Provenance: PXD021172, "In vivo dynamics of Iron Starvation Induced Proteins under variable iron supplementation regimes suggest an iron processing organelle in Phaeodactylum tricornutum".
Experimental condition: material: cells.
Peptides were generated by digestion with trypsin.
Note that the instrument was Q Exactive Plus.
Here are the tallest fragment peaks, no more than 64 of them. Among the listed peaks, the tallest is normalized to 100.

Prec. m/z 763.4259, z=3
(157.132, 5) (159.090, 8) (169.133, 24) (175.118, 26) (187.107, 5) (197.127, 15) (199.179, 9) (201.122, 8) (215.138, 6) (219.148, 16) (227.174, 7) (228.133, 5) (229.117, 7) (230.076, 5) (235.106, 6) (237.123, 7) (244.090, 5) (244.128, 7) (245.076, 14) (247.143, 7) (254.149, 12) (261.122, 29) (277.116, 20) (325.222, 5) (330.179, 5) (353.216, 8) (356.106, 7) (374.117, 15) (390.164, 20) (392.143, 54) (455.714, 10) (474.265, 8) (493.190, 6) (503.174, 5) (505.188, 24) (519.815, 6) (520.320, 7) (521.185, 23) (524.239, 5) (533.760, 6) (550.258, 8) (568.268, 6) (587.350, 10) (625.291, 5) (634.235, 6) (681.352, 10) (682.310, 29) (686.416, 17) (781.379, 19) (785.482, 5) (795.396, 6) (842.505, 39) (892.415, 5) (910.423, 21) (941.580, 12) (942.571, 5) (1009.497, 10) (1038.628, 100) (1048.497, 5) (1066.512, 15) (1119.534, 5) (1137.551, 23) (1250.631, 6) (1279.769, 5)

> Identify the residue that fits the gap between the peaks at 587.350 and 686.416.
Gap: 99.066 | Match: valine (V) | Residue mass: 99.068

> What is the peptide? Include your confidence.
{"ESHTLLNDVGALPVGVVIALDR": 0.99}

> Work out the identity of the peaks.
169.133 internal PV-CO
175.118 y1
197.127 internal PV
199.179 internal LL-CO
201.122 internal LD-CO
215.138 internal TL
227.174 internal LL
228.133 internal LN
229.117 internal LD
230.076 internal ND
254.149 internal PVG
353.216 internal PVGV
455.714 b8++
474.265 y4
519.815 y10++
520.320 y10++ 13C
533.760 b10++
550.258 b5-H2O
568.268 b5
587.350 y5
681.352 b6
686.416 y6
785.482 y7
795.396 b7
842.505 y8
892.415 b8-H2O
910.423 b8
941.580 y9
1009.497 b9
1038.628 y10
1048.497 b10-H2O
1066.512 b10
1119.534 b11-H2O
1137.551 b11
1250.631 b12
1279.769 y13